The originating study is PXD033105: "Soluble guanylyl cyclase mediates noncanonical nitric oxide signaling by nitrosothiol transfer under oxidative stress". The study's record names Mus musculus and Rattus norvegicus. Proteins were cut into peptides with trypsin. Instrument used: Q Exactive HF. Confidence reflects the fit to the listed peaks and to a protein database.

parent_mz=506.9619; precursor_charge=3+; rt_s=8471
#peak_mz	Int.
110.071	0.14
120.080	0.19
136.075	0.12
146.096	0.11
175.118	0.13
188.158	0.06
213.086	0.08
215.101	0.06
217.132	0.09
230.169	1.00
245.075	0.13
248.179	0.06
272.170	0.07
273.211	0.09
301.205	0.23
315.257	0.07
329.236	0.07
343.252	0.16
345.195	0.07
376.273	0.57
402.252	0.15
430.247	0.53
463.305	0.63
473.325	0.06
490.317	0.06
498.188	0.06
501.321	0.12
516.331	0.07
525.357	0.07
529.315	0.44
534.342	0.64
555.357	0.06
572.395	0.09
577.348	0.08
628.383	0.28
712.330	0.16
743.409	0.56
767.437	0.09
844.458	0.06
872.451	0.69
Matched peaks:
internal VD 215.101
cleaved tag 230.169
internal DE 245.075
a1 273.211
b1 301.205
y1 376.273
a2 402.252
b2 430.247
y2 463.305
a3 501.321
y3-18 516.331
b3 529.315
y3 534.342
b4 628.383
b5 743.409
a6 844.458
b6 872.451
First choice: [TMT6plex]-AEVVDEIASK[TMT6plex]
Certainty: 99%
Close rivals: nothing close
PTMs: a TMT 6/10/11-plex tag on the N-terminus and a TMT 6/10/11-plex tag on K10 | Calculated monoisotopic mass: 1517.8707 Da | Matched intensity: 74%